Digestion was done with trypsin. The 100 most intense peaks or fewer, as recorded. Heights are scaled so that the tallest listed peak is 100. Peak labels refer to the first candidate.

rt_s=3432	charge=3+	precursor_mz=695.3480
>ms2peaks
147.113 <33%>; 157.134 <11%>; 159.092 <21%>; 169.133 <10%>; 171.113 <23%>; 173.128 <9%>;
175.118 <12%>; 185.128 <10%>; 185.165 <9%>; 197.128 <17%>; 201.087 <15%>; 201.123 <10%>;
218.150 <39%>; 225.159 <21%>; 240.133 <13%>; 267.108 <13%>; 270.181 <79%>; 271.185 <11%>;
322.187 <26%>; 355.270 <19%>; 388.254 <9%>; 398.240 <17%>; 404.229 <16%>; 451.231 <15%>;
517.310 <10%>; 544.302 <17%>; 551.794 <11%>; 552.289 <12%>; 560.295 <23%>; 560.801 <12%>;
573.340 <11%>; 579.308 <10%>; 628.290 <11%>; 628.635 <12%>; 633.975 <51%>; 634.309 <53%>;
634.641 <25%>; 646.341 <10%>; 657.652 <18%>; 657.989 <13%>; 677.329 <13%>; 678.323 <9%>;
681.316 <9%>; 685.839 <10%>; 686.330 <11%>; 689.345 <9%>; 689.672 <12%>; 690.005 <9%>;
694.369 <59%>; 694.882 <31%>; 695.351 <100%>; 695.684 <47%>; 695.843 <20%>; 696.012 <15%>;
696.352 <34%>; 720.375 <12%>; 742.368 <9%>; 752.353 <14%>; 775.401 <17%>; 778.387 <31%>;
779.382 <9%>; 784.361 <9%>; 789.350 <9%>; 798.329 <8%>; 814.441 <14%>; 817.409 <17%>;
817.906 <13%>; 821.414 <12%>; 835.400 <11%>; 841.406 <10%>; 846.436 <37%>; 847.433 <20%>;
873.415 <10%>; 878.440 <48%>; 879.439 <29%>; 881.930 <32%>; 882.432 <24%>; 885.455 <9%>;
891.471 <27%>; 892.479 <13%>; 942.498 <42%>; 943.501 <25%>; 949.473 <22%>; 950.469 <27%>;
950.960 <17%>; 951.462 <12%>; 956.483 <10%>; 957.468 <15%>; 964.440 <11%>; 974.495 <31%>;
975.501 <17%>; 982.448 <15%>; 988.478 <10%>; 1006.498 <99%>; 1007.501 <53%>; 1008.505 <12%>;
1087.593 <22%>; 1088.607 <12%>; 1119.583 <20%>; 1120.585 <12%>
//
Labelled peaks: 147.113 is y1+ +K, 218.150 is y2+ +A, 404.229 is y3+ +W, 517.310 is y4+ +L, 775.401 is y6+ +EE, 846.436 is y7+ +A, 974.495 is y8+ +Q, 551.794 is y9++ +K, 817.409 is y14++, 881.930 is y15++ +E, 950.469 is y16++ +H, 633.975 is y16+++, 657.652 is y17+++ +A, 185.128 is b2+ +LA, 322.187 is b3+ +H, 451.231 is b4+ +E, 681.316 is b6+ +TE, 752.353 is b7+ +A, 982.448 is b9+ +TE, 784.361 is b14++, 201.123 is y2-NH3+, 956.483 is y8-H2O+, 957.468 is y8-NH3+, 873.415 is y15-NH3++, 835.400 is b8-H2O+, 964.440 is b9-H2O+, 157.134 is a2+, 689.345 is p-H2O+++, 695.351 is p+++, 159.092 is immonium W, 634.309 is y16+++ 13C, 634.641 is y16+++ 13C2, 657.989 is y17+++ 13C, 695.684 is p+++ 13C, 696.012 is p+++ 13C2, 696.352 is p+++ 13C3, 817.906 is y14++ 13C, 847.433 is y7+ 13C, 882.432 is y15++ 13C, 975.501 is y8+ 13C
Rank 1: LAHETEATEKQAEELWAK 99%
Modifications: none | Formula: C91H142N24O32 | Calculated monoisotopic mass: 2083.0222 Da | Precursor error: -0.0 ppm | Backbone bonds with an ion: 14 of 17 | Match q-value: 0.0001 | Observed mass: 2083.022 Da | Order not shown by the fragments: T5-E6, T8-E9
Likely also present: VGIIGAGTM(ox)GQGIAK, 2+, precursor 694.88. Ions: 270.181 is b3+, 388.254 is y4+, 720.375 is y7+, 821.414 is y8+, 878.440 is y9+, 949.473 is y10+, 1006.498 is y11+, 1119.583 is y12+